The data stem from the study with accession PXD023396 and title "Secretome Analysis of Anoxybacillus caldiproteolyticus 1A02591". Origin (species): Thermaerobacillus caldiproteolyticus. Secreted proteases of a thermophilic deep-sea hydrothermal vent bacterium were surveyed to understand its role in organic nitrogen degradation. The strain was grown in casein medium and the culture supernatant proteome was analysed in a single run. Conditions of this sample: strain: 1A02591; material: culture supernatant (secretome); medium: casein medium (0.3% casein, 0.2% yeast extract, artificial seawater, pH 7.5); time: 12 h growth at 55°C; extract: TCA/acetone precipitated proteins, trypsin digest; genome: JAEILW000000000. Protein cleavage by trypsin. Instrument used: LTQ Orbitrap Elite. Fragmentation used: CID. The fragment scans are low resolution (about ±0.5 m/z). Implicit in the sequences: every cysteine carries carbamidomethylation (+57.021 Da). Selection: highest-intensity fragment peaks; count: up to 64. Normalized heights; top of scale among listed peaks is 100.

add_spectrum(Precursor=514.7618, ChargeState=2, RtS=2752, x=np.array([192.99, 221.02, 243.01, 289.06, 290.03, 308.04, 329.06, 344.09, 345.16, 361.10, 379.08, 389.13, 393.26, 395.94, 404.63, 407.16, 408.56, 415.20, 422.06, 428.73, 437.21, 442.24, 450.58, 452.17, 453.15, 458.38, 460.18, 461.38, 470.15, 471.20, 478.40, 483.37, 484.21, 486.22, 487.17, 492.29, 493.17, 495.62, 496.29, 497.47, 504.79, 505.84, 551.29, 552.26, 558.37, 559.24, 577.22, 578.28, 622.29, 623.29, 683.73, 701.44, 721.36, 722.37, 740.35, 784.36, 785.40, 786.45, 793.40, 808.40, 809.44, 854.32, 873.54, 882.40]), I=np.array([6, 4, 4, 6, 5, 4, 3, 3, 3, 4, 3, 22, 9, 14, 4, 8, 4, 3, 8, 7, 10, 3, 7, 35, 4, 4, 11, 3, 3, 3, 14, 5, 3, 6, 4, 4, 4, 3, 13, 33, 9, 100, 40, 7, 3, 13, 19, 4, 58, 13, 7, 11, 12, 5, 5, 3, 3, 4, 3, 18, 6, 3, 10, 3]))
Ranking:
* GYSVAVYNR, very strong
PTMs: none
Monoisotopic mass: 1027.5087 Da
Share of listed intensity explained: 62%
Cleavages seen: 8 of 8
Protein's organism: Thermaerobacillus caldiproteolyticus
Observed mass: 1027.509 Da
Fragment assignments: 505.84 p-18(2+) | 622.29 y(5) | 551.29 y(4) | 452.17 y(3) | 389.13 b(4)-18 | 577.22 b(6) | 808.40 y(7) | 559.24 b(6)-18 | 623.29 y(5)+i | 721.36 y(6) | 460.18 b(5)-18 | 407.16 b(4) | 552.26 y(4)+i | 192.99 a(2) | 486.22 y(8)(2+) | 289.06 y(2) | 809.44 y(7)+i | 740.35 b(7) | 578.28 b(6)+i | 308.04 b(3) | 453.15 y(3)+i | 221.02 b(2) | 854.32 b(8)